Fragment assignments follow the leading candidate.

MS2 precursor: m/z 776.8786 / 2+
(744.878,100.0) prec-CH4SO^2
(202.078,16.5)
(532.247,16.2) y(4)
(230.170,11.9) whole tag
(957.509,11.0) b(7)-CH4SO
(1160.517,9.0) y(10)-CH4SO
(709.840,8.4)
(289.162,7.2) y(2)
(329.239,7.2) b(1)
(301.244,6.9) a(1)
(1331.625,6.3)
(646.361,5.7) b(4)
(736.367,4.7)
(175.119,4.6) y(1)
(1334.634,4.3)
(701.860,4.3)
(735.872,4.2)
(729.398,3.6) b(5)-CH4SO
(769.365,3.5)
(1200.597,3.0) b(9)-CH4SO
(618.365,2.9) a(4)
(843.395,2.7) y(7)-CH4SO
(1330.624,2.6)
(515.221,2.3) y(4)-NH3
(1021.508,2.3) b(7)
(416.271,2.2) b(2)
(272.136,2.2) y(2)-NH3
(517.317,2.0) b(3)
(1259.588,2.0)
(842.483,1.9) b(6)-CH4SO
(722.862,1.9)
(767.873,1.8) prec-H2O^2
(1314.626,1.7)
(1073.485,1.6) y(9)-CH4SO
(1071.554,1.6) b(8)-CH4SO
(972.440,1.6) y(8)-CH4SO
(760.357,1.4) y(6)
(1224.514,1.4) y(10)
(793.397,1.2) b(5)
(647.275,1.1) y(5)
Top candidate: [TMT6plex]-VSTEM[Oxidation]LDNENR (very high)
Monoisotopic mass: 1551.7402 Da
Error: +1.6 ppm
Backbone bonds with an ion: 9 of 10
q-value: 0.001
Protein match: YceI family protein (EU348_16195, A0A411DQM5)
Position in protein: 192-202
Neutral mass: 1551.743 Da

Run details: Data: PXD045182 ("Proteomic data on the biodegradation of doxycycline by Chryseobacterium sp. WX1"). Species: Chryseobacterium sp. P567. Sample details: strain: WX1; material: cells; time: 24 h; medium: doxycycline degradation medium. For digestion, trypsin was used. Mass spectrometer Orbitrap Exploris 480, fragmentation HCD.